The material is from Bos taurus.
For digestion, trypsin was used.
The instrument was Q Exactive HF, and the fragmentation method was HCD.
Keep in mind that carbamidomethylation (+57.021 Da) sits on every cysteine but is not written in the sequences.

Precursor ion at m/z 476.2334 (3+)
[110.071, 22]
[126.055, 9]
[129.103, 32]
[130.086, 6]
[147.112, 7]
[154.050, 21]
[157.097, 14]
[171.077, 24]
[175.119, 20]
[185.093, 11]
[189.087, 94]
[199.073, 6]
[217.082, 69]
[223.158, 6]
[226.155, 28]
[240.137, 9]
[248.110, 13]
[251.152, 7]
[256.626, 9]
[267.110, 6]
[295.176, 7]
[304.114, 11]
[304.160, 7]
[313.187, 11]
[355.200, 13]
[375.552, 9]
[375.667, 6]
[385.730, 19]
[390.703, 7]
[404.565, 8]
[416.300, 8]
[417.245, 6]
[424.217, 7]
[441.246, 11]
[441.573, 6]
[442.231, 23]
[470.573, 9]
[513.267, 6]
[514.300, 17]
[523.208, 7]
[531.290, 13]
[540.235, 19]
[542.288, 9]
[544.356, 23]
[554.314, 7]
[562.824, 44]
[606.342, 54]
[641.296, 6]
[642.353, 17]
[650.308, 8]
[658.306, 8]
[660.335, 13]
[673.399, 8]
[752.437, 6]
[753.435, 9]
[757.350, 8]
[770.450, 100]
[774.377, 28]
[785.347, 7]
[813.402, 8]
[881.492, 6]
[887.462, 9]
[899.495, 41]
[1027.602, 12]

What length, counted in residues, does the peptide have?
Length: 11 residues.

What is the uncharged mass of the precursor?
Neutral mass: 1425.678 Da; formula: (m/z − 1.00728) × 3.

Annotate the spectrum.
y(1) 175.119, y(2) 304.160, y(3) 417.245, y(4) 531.290, y(5) 660.335, y(6) 774.377, y(7) 887.462, b(4) 540.235, y(6)-NH3 757.350, b(4)-NH3 523.208, b(6)-NH3++ 375.667, imm H 110.071

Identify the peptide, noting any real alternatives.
{"KNCHLNENIER": 0.99}
Another precursor seems to contribute: SESPKEPEQLRK/3 at m/z 476.59, with y(1) 147.112, b(2) 217.082, b(3) 304.114, y(3) 416.300, y(4) 544.356, b(6) 658.306, y(5) 673.399, y(6) 770.450, y(7) 899.495